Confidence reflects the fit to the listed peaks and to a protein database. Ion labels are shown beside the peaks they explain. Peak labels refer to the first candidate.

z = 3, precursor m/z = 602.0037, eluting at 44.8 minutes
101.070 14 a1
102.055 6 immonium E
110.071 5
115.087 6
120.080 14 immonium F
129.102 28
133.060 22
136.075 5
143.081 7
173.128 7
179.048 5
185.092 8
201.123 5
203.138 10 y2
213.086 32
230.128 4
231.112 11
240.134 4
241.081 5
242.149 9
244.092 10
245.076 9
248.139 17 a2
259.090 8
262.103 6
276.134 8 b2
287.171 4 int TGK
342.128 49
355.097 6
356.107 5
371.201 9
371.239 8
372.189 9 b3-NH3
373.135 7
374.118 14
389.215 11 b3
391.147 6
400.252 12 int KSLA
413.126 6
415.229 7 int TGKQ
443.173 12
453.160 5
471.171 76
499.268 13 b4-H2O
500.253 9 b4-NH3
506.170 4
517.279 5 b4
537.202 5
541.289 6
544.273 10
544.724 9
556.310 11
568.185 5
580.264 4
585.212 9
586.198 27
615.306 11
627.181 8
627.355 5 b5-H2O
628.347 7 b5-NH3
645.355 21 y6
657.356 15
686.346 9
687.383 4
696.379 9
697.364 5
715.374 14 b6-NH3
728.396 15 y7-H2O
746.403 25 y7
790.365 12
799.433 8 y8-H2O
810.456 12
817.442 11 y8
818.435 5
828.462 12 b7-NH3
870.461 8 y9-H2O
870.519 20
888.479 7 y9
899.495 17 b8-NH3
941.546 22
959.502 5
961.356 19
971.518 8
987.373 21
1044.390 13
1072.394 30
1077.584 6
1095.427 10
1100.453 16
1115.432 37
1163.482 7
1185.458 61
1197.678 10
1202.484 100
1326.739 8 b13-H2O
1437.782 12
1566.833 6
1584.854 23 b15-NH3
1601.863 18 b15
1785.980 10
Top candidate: QFLQKSLAAATGKQELA
Posterior probability: 99%
Elemental formula: C80H134N22O25; Explained intensity: 25%; Bonds covered: 8 of 16; From protein: Somatostatin (Sst, P60041); Residues: 33-49; Residues the ladder does not order: Q1-F2, K5-A8, G12-E15, L16-A17

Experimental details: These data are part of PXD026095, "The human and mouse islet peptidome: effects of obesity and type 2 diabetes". Organisms in this study: Homo sapiens and Mus musculus. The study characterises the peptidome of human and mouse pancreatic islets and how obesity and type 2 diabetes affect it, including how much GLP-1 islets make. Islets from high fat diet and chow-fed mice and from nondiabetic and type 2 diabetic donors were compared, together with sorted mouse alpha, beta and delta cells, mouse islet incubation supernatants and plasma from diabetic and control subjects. The analysis was done without digesting the sample with a protease. Acquired on Q Exactive.